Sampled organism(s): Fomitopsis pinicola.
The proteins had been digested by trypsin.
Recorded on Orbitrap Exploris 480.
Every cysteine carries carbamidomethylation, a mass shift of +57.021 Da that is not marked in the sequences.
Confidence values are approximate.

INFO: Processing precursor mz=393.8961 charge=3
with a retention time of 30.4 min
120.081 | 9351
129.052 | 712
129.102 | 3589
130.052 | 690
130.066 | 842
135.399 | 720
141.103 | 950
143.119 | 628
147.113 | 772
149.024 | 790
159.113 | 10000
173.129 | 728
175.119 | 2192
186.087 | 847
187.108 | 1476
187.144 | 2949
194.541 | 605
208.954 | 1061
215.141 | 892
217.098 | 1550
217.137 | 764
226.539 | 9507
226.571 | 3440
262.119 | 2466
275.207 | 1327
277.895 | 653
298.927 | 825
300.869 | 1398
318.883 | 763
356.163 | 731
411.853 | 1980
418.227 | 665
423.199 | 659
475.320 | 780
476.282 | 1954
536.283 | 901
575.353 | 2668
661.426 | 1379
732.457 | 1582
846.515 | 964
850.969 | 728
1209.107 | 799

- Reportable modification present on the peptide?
  No modifications to list.

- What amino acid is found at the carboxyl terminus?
  Lysine, symbol K.

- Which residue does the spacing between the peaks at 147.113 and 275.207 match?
  Gap of 128.094 observed, consistent with residue mass 128.095 for lysine (K).

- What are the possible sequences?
  SVFNASVSIKK (confidence 99%)

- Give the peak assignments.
  159.113: a2
120.081: immonium F
129.102: y1-H2O
732.457: y7
187.108: b2
661.426: y6
275.207: y2
846.515: y8
475.320: y4
147.113: y1

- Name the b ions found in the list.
  b2.

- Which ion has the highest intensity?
  The ion at m/z 159.113 is a2, corresponding to the first 2 residues (SV), charge 1+, minus CO.

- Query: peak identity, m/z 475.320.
  At m/z 475.320: y4, corresponding to the last 4 residues (SIKK), charge 1+.

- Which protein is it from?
  AMP-dependent synthetase/ligase domain-containing protein (FOMPIDRAFT_1025485, S8DUH5, Fomitopsis schrenkii), residues 327 to 337.